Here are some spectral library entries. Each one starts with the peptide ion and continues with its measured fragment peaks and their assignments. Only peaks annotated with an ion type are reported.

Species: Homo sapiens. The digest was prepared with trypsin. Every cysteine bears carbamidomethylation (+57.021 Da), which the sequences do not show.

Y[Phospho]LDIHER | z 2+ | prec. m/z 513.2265
216.041 23 a1
268.654 26 y4-H2O^2
304.162 81 y2
329.128 305 a2
357.125 85 b2
382.707 72 y6-H2O^2
391.706 46 y6^2
424.195 29 y3-NH3
441.221 433 y3
472.153 82 b3
495.220 18 internal DIHE
504.227 60 precursor-H2O^2
504.717 37 precursor-NH3^2
536.290 42 y4-H2O
554.300 428 y4
652.305 95 y5-NH3
669.332 999 y5
694.293 10 a5
722.286 30 b5
782.411 146 y6
851.343 23 b6
1025.447 773 precursor
Posterior probability: 0.99

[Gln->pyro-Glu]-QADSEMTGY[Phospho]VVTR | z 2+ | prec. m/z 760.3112
276.168 83 y2
298.104 38 b3
348.122 47 internal SEM
367.128 171 b4-H2O
375.239 121 y3
385.135 200 b4
402.109 37 internal TGY[Phospho]
474.304 303 y4
496.170 266 b5-H2O
514.178 222 b5
627.210 131 b6-H2O
717.333 249 y5
718.267 80 a7
728.254 111 b7-H2O
746.271 383 b7
774.355 601 y6
875.403 999 y7
988.431 103 y8-H2O
1006.444 935 y8
1028.310 63 b9-H2O
1046.310 76 b9
1117.482 37 y9-H2O
Posterior probability: 0.99

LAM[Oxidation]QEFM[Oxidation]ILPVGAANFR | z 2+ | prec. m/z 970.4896
460.218 86 b4
464.263 60 y9-NH3^2
589.263 36 b5
708.341 40 a6
736.333 29 b6
831.447 633 y8
883.354 48 b7
944.529 60 y9
945.528 69 y9 isotope
996.455 165 b8
1109.521 37 b9
1305.670 37 b11
1415.724 10 b13-H2O
1504.764 27 b14
1939.975 999 precursor
Posterior probability: 0.99

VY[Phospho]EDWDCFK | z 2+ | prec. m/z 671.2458
315.108 154 a2
343.107 199 b2
569.237 54 y4
587.175 46 b4
755.319 147 y5
870.343 42 y6
981.378 106 y7-H2O
999.386 259 y7
1242.420 23 y8
1341.490 999 precursor
Posterior probability: 0.99